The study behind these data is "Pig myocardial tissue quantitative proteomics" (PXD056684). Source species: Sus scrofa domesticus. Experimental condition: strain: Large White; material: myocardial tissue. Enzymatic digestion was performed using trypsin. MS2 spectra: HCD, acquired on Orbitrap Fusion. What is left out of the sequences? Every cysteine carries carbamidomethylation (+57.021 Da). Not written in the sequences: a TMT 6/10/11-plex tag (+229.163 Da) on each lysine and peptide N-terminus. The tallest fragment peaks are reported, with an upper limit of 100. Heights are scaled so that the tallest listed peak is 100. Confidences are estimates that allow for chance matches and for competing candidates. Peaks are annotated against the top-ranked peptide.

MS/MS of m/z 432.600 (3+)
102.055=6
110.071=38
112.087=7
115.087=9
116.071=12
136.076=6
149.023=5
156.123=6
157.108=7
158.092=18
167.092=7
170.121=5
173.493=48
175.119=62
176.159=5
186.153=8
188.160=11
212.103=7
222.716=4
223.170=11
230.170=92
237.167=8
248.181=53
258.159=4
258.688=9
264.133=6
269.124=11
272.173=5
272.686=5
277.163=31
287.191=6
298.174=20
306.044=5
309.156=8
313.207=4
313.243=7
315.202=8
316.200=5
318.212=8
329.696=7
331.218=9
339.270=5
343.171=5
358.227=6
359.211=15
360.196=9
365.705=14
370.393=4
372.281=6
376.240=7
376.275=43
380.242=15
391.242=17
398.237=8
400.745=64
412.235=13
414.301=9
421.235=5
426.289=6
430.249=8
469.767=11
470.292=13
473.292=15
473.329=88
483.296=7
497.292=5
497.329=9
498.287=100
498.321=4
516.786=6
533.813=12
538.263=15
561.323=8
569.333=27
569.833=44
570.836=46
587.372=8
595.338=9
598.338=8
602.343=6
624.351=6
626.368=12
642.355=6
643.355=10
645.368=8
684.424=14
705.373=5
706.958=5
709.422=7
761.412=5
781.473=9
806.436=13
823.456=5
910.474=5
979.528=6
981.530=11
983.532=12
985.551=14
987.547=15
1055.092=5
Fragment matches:
- 376.275: y1 +K
- 473.329: y2 +P
- 237.167: y2++
- 587.372: y3 +N
- 684.424: y4 +P
- 781.473: y5 +P
- 391.242: y5++
- 359.211: b1 +E
- 258.159: b2++ +R
- 709.422: b4 +PP
- 823.456: b5 +N
- 412.235: b5++
- 498.287: b2-NH3
- 595.338: b3-NH3
- 298.174: b3-NH3++
- 806.436: b5-NH3
- 331.218: a1
- 309.156: int. PPN
- 102.055: imm(E)
- 112.087: imm(R-NH3)
- 230.170: tag ion
First choice: ERPPNPK (prob. 99%)
Modifications: only the fixed ones
Theoretical neutral mass: 1294.7763 Da
Share of listed intensity explained: 34%
Bond coverage: 6 of 6